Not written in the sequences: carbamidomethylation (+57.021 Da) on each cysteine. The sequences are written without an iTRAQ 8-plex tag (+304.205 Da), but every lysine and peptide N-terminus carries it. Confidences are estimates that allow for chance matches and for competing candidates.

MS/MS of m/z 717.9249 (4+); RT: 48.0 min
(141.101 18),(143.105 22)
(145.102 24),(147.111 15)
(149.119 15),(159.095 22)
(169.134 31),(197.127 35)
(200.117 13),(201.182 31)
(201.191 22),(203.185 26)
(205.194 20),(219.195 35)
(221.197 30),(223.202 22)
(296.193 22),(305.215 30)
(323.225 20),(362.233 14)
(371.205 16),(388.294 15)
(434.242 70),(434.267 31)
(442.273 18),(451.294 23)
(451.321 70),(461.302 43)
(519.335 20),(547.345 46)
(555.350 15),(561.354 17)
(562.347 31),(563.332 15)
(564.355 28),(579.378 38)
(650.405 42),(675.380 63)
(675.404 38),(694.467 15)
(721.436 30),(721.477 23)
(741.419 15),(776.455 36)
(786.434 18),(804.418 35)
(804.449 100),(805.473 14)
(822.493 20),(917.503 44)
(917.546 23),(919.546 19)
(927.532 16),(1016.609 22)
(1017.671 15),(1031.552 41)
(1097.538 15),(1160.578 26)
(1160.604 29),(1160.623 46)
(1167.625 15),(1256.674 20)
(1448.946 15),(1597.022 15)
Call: ELQELNELFKPVVAAQK - 99%
Modifications: only the fixed ones | Explained intensity: 30% | Cleavages seen: 9 of 16 | From protein: Zinc finger CCCH domain-containing protein 15 (ZC3H15, A0ABI7YJN7) | Position in protein: 77-93 | Organism: Felis catus | Order not fixed by the main ion series: E1-L2, L5-N6, L8-F9, K10-A14
Explained peaks: 305.22 = cleaved tag | 451.32 = y1 | 519.34 = a2 | 547.35 = b2 | 562.35 = y2-17 | 579.38 = y2 | 650.41 = y3 | 675.40 = b3 | 786.43 = b4-18 | 804.45 = b4 | 1031.55 = b6 | 1160.60 = b7 | 1256.67 = b8-17 | 1448.95 = y8

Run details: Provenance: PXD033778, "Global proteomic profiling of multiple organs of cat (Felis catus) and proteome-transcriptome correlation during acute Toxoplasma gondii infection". Sampled organism(s): Felis catus. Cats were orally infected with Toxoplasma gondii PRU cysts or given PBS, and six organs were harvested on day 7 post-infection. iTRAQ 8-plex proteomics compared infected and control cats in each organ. Sample details: time: 7 days post-infection. Enzyme: trypsin. Run on TripleTOF 5600.